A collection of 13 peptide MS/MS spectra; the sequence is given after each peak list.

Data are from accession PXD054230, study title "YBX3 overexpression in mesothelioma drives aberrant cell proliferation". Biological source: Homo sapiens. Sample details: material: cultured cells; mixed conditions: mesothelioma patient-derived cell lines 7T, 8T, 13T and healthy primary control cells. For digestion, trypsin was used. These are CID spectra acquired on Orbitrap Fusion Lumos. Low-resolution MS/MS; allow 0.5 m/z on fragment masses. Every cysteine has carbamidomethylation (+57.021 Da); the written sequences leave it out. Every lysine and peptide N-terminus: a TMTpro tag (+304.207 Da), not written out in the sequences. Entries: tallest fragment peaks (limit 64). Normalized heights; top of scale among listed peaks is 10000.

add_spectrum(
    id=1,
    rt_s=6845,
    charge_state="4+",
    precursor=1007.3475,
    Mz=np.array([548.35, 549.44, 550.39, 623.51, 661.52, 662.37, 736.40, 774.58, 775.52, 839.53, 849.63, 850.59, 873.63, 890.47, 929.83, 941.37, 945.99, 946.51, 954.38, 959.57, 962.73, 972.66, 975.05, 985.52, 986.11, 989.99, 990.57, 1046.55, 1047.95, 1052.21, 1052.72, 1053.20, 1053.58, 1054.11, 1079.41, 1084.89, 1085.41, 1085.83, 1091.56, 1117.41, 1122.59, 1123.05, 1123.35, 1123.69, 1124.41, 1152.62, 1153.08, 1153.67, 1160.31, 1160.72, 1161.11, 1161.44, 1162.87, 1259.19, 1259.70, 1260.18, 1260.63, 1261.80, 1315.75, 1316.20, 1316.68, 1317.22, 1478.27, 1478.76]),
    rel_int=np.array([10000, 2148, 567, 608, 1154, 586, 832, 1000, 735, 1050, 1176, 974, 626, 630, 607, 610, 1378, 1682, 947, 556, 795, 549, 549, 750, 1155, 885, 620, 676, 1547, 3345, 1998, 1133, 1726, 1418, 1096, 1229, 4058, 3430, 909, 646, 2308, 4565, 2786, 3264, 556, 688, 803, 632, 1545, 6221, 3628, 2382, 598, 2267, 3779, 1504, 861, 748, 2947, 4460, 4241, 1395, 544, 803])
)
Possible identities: {"NDEELNKLLGGVTIAQGGVLPNIQAVLLPK": "good"}
Peak labels: 548.35: y2 | 661.52: y3 | 774.58: y4 | 873.63: y5 | 839.53: b9++ | 946.51: b12++ | 1153.08: b16++ | 1259.70: b19++ | 1316.20: b20++ | 549.44: y2 M+1 | 662.37: y3 M+1

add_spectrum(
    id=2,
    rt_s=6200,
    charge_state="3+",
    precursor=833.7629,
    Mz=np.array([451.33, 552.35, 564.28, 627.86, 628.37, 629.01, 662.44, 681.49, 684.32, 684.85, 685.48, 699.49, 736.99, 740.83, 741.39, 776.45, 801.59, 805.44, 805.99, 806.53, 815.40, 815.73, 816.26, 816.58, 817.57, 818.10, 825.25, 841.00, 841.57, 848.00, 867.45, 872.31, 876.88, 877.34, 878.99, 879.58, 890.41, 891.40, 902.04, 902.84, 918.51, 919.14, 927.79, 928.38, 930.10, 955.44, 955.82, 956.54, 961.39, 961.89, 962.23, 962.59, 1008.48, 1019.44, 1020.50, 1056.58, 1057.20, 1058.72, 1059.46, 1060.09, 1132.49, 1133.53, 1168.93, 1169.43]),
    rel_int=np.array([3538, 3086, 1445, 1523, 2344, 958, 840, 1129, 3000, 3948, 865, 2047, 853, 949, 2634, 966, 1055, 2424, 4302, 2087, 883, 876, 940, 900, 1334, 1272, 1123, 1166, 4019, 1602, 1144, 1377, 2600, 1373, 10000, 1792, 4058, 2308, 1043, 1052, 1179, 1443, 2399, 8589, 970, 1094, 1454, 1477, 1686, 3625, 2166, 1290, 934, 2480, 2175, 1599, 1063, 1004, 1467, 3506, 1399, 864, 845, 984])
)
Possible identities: {"NFHIFYQLLEGGEEETLR": "good"}
Peak labels: 776.45: y6 | 890.41: y8 | 1019.44: y9 | 1132.49: y10 | 816.58: b4 | 627.86: b7++ | 684.85: b8++ | 740.83: b9++ | 805.44: b10++ | 815.40: y7-H2O | 891.40: y8 M+1 | 1133.53: y10 M+1

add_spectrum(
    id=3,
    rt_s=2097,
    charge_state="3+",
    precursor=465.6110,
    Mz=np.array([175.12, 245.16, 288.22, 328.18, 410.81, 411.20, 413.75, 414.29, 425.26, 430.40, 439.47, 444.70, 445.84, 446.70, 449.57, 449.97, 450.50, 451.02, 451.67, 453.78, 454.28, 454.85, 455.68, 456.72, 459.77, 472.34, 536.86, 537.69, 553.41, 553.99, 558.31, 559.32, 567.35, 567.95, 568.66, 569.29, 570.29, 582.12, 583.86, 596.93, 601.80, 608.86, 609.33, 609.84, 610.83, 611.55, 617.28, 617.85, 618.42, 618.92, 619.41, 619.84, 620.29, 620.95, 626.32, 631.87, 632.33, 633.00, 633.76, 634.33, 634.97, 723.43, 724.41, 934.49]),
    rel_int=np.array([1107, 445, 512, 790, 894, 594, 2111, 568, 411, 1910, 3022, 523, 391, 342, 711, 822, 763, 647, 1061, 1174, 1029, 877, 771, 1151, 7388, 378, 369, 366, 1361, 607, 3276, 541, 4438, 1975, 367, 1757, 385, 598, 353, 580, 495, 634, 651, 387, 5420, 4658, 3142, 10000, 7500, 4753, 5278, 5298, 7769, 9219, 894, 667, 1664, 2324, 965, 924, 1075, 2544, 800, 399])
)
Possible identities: {"RGGPPGPPISR": "firm"}
Peak labels: 175.12: y1 | 472.34: y4 | 569.29: y5 | 626.32: y6 | 723.43: y7 | 410.81: y8++ | 439.47: y9++ | 934.49: y10 | 288.22: b3++ | 413.75: b6++ | 567.35: b9++ | 610.83: b10++ | 245.16: y2-NH3 | 454.28: y4-H2O | 430.40: y9-H2O++ | 558.31: b9-H2O++ or b3-NH3 | 459.77: p-H2O+++ | 570.29: y5 M+1 | 724.41: y7 M+1

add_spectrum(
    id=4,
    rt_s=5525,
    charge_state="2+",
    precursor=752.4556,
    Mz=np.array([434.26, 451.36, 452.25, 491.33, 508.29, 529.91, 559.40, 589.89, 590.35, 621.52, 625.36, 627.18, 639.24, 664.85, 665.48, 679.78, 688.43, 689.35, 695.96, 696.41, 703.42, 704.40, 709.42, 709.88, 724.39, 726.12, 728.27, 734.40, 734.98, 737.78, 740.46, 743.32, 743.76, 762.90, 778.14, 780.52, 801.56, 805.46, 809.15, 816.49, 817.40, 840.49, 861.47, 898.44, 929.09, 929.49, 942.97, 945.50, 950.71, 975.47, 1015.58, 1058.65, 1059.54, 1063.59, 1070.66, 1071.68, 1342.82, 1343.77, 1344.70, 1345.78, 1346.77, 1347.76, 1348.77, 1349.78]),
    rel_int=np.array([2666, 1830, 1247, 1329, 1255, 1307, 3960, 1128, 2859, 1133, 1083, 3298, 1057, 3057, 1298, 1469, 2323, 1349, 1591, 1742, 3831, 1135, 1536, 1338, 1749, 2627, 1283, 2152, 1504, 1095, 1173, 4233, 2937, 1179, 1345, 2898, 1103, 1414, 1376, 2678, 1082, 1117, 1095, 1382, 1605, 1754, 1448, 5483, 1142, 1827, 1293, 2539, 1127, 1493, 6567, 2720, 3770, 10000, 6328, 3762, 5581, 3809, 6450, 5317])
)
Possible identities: {"EGVIIEILASR": "firm"}
Peak labels: 559.40: y5 | 688.43: y6 | 801.56: y7 | 1070.66: y10 | 434.26: b1 | 491.33: b2 | 590.35: b3 | 703.42: b4 | 816.49: b5 | 945.50: b6 | 1058.65: b7 | 743.32: p-H2O++ | 689.35: y6 M+1 | 704.40: b4 M+1 | 817.40: b5 M+1 | 1059.54: b7 M+1 | 1071.68: y10 M+1

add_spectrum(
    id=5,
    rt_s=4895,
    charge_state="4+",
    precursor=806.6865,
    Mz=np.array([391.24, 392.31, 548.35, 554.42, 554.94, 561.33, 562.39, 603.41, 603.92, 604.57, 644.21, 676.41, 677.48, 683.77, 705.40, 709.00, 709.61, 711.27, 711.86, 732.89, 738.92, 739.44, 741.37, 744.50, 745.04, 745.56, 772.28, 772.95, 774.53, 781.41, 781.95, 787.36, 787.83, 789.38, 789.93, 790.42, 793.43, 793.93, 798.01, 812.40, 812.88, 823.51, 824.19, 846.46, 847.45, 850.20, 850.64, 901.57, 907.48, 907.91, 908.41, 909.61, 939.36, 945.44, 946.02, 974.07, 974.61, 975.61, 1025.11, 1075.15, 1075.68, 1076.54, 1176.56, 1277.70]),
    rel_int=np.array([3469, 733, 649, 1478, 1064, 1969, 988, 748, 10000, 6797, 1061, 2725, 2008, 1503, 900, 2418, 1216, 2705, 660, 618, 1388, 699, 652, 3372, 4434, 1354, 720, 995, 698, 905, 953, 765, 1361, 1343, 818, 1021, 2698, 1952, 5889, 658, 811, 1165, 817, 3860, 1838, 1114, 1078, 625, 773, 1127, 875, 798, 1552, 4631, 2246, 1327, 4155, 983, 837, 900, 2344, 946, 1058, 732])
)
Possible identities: {"VDKGVVPLAGTDGETTTQGLDGLSER": "firm"}
Peak labels: 391.24: y3 | 561.33: y5 | 676.41: y6 | 789.38: y7 | 846.46: y8 | 974.61: y9 | 1176.56: y11 | 1277.70: y12 | 789.93: y15++ | 554.42: b5++ | 603.92: b6++ | 709.00: b8++ | 744.50: b9++ | 772.95: b10++ | 823.51: b11++ | 974.07: b14++ | 1075.15: b16++ | 392.31: y3 M+1 | 562.39: y5 M+1 | 847.45: y8 M+1 | 975.61: y9 M+1

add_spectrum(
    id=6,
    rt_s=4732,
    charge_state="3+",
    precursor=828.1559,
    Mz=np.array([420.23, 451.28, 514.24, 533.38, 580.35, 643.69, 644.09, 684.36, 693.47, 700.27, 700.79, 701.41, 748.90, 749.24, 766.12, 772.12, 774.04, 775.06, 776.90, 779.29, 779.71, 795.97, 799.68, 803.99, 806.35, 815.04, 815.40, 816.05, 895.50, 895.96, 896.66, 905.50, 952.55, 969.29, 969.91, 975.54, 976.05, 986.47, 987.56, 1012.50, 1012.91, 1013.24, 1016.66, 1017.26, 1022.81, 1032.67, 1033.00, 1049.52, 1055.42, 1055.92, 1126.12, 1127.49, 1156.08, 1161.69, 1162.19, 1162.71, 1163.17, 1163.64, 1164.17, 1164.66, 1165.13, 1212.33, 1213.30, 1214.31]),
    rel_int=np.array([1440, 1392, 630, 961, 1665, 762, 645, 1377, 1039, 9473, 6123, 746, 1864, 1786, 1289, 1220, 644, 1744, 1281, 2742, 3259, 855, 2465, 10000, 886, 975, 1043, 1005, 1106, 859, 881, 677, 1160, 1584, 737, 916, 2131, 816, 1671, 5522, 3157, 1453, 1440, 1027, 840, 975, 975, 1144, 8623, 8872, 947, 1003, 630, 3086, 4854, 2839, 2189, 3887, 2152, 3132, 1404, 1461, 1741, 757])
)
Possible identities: {"DLPGALDEKELIEK": "good"}
Peak labels: 451.28: y1 | 580.35: y2 | 693.47: y3 | 748.90: y7++ | 976.05: y12++ | 420.23: b1 | 533.38: b2 | 986.47: b7 | 895.50: b11++ | 952.55: b12++ | 1016.66: b13++ | 806.35: y4 or y8++

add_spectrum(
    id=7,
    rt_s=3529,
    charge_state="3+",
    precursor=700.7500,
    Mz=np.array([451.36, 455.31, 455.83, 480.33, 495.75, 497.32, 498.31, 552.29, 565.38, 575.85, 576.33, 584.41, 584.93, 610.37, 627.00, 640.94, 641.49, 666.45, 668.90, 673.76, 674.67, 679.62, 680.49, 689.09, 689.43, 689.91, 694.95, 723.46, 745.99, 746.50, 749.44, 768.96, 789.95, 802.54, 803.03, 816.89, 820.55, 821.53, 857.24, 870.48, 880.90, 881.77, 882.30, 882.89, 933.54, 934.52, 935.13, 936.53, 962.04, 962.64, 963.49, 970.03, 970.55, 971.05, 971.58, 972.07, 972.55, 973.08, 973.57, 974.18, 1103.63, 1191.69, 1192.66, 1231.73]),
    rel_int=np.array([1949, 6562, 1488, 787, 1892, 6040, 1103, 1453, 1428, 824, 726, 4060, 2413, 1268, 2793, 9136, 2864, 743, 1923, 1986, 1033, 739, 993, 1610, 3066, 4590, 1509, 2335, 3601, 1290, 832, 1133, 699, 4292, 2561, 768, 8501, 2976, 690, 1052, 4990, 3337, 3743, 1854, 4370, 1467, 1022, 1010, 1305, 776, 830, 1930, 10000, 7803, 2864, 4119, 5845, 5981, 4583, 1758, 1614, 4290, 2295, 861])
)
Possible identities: {"GKDGSNLPILPPQR": "firm"}
Peak labels: 497.32: y4 | 610.37: y5 | 723.46: y6 | 820.55: y7 | 933.54: y8 | 1191.69: y11 | 870.48: y13++ | 455.31: b3++ | 584.41: b6++ | 640.94: b7++ | 689.43: b8++ | 745.99: b9++ | 802.54: b10++ | 963.49: b13++ | 480.33: y4-NH3 | 680.49: b8-H2O++ | 694.95: p-H2O+++ | 498.31: y4 M+1 | 821.53: y7 M+1 | 934.52: y8 M+1 | 1192.66: y11 M+1

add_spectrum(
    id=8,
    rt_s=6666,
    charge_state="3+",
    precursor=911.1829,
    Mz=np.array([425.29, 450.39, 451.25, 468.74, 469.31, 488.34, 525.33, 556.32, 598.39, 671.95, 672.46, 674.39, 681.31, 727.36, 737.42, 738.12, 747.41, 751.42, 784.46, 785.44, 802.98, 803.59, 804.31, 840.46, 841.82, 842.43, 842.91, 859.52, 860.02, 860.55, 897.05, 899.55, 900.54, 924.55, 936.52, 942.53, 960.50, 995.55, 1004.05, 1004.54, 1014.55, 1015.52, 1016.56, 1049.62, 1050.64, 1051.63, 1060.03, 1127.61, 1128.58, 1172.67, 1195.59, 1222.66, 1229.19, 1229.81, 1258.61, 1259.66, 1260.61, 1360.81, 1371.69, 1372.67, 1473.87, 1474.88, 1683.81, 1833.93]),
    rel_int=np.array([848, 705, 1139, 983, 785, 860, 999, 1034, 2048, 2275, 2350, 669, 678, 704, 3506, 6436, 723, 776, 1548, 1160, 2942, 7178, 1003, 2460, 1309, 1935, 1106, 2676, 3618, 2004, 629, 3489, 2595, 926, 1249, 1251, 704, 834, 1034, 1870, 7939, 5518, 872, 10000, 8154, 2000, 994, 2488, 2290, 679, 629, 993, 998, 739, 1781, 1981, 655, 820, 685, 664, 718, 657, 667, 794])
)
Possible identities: {"LYGIQGIPTLIMLDPQGEVITR": "good"}
Peak labels: 488.34: y4 | 674.39: y6 | 899.55: y8 | 450.39: y8++ | 1014.55: y9 | 1127.61: y10 | 1258.61: y11 | 1371.69: y12 | 842.43: y15++ | 751.42: b4 | 936.52: b6 | 468.74: b6++ | 1049.62: b7 | 525.33: b7++ | 1360.81: b10 | 1473.87: b11 | 737.42: b11++ | 802.98: b12++ | 859.52: b13++ | 1229.19: b20++ | 1229.81: b9-H2O | 784.46: y7-H2O or y14-H2O++ | 1015.52: y9 M+1 | 1050.64: b7 M+1 | 1372.67: y12 M+1 | 1474.88: b11 M+1

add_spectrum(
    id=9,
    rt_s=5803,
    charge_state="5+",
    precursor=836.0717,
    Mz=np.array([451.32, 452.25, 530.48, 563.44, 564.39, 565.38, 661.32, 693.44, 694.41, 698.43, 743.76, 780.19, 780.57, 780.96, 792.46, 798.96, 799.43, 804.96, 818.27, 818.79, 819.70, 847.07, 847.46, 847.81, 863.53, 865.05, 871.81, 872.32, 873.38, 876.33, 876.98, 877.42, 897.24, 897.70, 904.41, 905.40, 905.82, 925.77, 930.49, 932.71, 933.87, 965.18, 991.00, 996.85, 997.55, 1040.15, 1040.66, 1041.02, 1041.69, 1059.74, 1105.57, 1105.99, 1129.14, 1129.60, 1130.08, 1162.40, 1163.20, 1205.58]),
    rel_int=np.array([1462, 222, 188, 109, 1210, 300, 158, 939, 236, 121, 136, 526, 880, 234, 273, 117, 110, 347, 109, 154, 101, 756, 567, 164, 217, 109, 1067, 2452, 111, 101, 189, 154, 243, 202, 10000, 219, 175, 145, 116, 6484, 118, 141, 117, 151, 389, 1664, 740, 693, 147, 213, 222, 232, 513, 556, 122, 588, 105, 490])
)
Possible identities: {"SVVLMSHLGRPDGVPMPDKYSLEPVAVELK": "good"}
Peak labels: 451.32: y1 | 564.39: y2 | 693.44: y3 | 792.46: y4 | 863.53: y5 | 1059.74: y7 | 452.25: y1 M+1 | 565.38: y2 M+1 | 694.41: y3 M+1

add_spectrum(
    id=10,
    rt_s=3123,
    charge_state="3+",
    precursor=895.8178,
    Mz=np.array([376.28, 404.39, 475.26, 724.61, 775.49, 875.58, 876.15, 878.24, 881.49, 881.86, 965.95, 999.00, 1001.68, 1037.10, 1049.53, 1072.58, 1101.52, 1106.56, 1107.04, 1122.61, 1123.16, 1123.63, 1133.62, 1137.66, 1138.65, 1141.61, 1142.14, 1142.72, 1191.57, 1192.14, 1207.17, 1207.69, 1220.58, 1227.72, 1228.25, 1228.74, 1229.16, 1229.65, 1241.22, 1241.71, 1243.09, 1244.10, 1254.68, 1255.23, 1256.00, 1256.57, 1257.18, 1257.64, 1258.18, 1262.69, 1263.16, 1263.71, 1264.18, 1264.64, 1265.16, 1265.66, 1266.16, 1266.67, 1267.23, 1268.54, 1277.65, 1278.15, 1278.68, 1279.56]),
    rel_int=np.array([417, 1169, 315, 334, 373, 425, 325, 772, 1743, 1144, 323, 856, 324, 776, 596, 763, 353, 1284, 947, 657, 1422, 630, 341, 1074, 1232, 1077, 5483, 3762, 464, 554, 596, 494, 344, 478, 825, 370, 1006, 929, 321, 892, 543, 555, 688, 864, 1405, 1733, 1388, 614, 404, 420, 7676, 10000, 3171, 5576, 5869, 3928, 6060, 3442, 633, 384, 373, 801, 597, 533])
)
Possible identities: {"VANTSTQTMGPRPAAAAAAATPAVR": "good"}
Peak labels: 1137.66: y13 | 724.61: y16++ | 999.00: y21++ | 1106.56: y23++ | 1141.61: y24++ | 404.39: b1 | 475.26: b2 | 1122.61: b21++ | 1256.57: b24++ | 881.49: y10-NH3 | 1220.58: b9-H2O | 1277.65: b10-H2O | 1278.68: b10-NH3 | 376.28: a1 | 1279.56: b10-NH3 M+1

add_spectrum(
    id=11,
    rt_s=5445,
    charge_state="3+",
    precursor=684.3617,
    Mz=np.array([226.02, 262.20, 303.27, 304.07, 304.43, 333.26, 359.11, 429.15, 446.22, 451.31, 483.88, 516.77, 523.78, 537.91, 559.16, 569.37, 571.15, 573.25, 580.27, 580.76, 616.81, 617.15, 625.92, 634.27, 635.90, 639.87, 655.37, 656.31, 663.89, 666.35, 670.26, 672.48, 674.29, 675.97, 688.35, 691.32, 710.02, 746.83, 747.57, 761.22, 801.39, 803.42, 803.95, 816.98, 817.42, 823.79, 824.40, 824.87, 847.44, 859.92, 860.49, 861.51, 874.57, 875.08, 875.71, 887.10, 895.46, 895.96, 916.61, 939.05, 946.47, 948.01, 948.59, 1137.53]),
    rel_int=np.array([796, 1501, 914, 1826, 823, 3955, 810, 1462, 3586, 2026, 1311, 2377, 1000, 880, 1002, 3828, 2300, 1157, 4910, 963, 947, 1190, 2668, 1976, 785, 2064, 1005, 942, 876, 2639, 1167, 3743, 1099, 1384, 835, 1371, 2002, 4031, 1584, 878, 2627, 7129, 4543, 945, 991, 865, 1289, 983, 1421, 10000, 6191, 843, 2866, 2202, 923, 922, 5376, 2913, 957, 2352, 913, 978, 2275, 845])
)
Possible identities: {"GVGTDENCLIEILASR": "good"}
Peak labels: 262.20: y2 | 333.26: y3 | 446.22: y4 | 559.16: y5 | 688.35: y6 | 801.39: y7 | 537.91: y9++ | 1137.53: b8 | 569.37: b8++ | 625.92: b9++ | 746.83: b11++ | 803.42: b12++ | 859.92: b13++ | 895.46: b14++ | 939.05: b15++ | 670.26: y6-H2O

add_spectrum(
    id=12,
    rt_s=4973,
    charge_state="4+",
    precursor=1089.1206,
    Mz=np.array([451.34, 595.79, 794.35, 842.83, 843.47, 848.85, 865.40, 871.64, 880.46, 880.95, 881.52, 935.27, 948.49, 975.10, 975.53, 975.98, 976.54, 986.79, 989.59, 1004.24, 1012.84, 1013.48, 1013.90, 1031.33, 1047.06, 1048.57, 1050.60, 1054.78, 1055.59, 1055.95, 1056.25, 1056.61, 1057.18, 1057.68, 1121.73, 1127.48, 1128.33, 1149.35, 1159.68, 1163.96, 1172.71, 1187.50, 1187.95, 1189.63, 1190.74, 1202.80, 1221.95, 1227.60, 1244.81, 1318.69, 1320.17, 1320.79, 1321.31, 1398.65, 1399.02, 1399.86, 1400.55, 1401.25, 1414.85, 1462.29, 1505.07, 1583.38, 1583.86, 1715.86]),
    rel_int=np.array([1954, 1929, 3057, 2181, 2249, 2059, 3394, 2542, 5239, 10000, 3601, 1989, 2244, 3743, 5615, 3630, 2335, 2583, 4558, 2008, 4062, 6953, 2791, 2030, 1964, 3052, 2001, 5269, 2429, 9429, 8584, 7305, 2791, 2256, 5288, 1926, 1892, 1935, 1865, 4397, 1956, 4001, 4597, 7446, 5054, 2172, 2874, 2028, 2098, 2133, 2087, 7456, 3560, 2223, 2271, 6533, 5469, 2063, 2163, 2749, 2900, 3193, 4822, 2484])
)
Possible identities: {"ELAEQLGLSTGEKEKLPGELEPVQATQNK": "good"}
Peak labels: 451.34: y1 | 794.35: y4 | 865.40: y5 | 1189.63: y8 | 1318.69: y9 | 842.83: b15+++ | 1320.17: b16++ | 1462.29: b19++ | 975.10: b19+++ | 1012.84: b20+++ | 1583.38: b21++ | 1055.95: b21+++ | 1163.96: b24+++ | 1187.50: b25+++ | 1172.71: y8-NH3 | 1414.85: y10-NH3 | 1227.60: b9-H2O | 1190.74: y8 M+1

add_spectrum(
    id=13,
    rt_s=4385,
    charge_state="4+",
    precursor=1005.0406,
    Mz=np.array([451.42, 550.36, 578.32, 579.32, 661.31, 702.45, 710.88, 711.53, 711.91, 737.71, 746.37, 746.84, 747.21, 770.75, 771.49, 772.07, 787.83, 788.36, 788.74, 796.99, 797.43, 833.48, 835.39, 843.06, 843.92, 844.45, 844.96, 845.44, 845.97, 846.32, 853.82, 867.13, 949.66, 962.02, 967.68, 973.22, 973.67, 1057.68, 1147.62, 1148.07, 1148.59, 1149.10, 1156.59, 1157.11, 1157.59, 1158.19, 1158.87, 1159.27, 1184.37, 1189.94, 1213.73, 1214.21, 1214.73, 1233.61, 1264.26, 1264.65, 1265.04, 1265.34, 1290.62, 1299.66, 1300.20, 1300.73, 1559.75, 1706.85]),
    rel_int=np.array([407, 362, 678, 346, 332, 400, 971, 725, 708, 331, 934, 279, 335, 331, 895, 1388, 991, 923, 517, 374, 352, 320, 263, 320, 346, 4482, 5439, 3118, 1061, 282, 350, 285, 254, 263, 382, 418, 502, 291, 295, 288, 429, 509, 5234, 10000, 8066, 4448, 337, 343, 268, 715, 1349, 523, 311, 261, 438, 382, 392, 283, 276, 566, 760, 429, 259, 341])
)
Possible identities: {"ATTPASTANSDVATIPTDTPLKEENEGFVK": "good"}
Peak labels: 451.42: y1 | 949.66: y11++ | 1057.68: y13++ | 1157.11: y15++ | 771.49: y15+++ | 578.32: b3 | 746.37: b5 | 833.48: b6 | 710.88: b12++ | 844.45: b15-H2O++ or y9++ | 579.32: b3 M+1